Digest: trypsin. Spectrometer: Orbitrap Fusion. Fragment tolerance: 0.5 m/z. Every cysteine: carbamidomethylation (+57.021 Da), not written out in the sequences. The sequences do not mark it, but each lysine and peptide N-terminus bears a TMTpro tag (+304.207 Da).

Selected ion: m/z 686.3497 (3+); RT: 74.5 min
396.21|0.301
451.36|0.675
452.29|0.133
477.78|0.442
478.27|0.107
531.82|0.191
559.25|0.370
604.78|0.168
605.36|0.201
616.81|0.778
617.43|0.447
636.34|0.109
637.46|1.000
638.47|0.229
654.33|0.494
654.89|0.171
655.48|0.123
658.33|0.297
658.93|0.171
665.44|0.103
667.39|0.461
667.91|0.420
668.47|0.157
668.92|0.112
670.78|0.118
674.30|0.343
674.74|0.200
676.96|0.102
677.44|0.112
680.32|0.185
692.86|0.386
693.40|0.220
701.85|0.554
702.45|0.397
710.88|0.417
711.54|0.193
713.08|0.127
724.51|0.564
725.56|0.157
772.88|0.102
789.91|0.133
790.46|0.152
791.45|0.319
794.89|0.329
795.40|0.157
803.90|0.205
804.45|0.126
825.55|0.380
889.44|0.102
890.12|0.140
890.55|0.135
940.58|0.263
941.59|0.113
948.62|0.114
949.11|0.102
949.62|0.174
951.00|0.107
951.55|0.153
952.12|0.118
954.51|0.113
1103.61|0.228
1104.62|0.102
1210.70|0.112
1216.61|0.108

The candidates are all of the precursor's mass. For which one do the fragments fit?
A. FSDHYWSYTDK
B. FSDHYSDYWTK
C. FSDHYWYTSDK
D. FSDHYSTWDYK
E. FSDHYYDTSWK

E: FSDHYYDTSWK. A count of matched b and y ions gives 11 for A, 10 for B, 10 for C, 10 for D and 17 for E.

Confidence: 0.99
Peak labels: y1 451.36 | y2 637.46 | y3 724.51 | y4 825.55 | y5 940.58 | y6 1103.61 | y8^2+ 702.45 | b3 654.33 | b4 791.45 | b4^2+ 396.21 | b5 954.51 | b5^2+ 477.78 | b6^2+ 559.25 | b7^2+ 616.81 | b8^2+ 667.39 | b9^2+ 710.88 | b3-H2O 636.34 | b8-H2O^2+ 658.33 | y2 iso1 638.47 | y3 iso1 725.56 | y5 iso1 941.59 | y6 iso1 1104.62